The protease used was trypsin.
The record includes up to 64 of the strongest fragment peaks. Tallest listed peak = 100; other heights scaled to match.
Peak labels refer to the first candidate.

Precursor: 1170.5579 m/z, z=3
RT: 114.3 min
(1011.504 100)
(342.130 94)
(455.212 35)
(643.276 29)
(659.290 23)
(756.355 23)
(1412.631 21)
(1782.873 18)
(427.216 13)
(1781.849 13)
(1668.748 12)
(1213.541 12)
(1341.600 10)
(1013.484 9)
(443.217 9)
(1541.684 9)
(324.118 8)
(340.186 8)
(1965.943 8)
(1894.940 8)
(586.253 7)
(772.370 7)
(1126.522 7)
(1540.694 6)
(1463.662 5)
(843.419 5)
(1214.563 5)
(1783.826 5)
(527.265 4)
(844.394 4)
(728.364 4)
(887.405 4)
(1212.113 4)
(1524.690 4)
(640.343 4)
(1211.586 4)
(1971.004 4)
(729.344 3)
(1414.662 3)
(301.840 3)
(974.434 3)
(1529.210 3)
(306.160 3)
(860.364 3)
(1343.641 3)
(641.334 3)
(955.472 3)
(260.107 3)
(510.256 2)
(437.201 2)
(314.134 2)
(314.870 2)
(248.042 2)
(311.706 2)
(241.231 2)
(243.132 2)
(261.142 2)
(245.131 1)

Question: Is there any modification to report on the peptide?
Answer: No modifications to list.

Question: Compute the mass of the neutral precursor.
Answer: 3508.652 Da, where the mass equals 3 times (m/z − 1.00728).

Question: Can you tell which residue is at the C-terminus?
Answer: That is arginine (R).

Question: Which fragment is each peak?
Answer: y2 +MR = 306.160, y3 +H = 443.217, y5 +SE = 659.290, y6 +L = 772.370, y7 +A = 843.419, y9 +PA = 1011.504, y10 +D = 1126.522, y11 +S = 1213.541, y12 +Q = 1341.600, y13 +A = 1412.631, y14 +Q = 1540.694, y15 +Q = 1668.748, y16 +L = 1781.849, y17 +I = 1894.940, y18 +A = 1965.943, b3 +DPE = 342.130, b4 +I = 455.212, b5 +M = 586.253, b6 +G = 643.276, b7 +I = 756.355, b8 +M = 887.405, b9 +S = 974.434, b3-H2O = 324.118, b4-H2O = 437.201, a3 = 314.134, a4 = 427.216, a7 = 728.364, int. EI = 243.132, int. IM = 245.131, int. MQ = 260.107, int. PEI = 340.186, int. PVMQA = 527.265, int. PVMQAI = 640.343, int. PEIMGI = 641.334, y14 iso1 = 1541.684

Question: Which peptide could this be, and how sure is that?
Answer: DPEIMGIMSDPVMQAILQQAQSDPAALSEHMR
Match confidence: 99%

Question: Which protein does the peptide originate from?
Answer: STI1 domain-containing protein (SMACR_01394, A0A8S8ZUE7), residues 524 to 555.

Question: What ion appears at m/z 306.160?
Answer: Peak at m/z 306.160, assigned y2: the last 2 residues (MR), charge 1+.

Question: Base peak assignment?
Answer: Peak at m/z 1011.504, assigned y9: the last 9 residues (PAALSEHMR), charge 1+.

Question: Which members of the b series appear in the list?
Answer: b3, b4, b5, b6, b7, b8 and b9.